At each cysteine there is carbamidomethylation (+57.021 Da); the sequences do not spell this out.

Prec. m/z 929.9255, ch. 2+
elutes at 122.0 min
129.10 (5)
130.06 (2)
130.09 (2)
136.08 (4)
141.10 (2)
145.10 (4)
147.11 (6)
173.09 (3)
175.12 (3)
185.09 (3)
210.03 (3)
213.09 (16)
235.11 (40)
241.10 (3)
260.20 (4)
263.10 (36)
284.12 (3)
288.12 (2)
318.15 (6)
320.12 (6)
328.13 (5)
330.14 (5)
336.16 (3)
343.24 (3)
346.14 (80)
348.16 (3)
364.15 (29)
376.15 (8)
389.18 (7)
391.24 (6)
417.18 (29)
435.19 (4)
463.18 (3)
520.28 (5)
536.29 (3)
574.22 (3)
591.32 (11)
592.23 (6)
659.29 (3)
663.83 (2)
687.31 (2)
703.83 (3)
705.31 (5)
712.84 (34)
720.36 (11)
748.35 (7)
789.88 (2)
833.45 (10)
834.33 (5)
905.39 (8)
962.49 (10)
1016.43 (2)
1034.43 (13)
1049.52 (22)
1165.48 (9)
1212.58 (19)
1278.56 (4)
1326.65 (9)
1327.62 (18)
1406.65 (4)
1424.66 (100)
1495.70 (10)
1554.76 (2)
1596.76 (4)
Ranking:
1. DFTAPDYSELEAEMLK: 99%
Elemental formula: C82H123N17O30S
Calculated mass: 1857.8342 Da
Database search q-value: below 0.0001
Neutral mass: 1857.836 Da
Annotation: 147.11 y1 +K; 260.20 y2 +L; 391.24 y3 +M; 520.28 y4 +E; 591.32 y5 +A; 720.36 y6 +E; 833.45 y7 +L; 962.49 y8 +E; 1049.52 y9 +S; 1212.58 y10 +Y; 1327.62 y11 +D; 1424.66 y12 +P; 712.84 y12++; 1495.70 y13 +A; 748.35 y13++; 1596.76 y14 +T; 263.10 b2 +DF; 364.15 b3 +T; 435.19 b4 +A; 129.10 y1-H2O; 130.09 y1-NH3; 1406.65 y12-H2O; 703.83 y12-H2O++; 789.88 y14-H2O++; 346.14 b3-H2O; 417.18 b4-H2O; 235.11 a2; 336.16 a3; 145.10 internal-TA-CO; 173.09 internal-TA; 185.09 internal-PD-CO; 213.09 internal-PD; 284.12 internal-APD; 376.15 internal-PDY; 463.18 internal-PDYS; 592.23 internal-PDYSE; 705.31 internal-PDYSEL; 136.08 Y immonium

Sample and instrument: Protease: trypsin. The mass spectrometer was Q Exactive.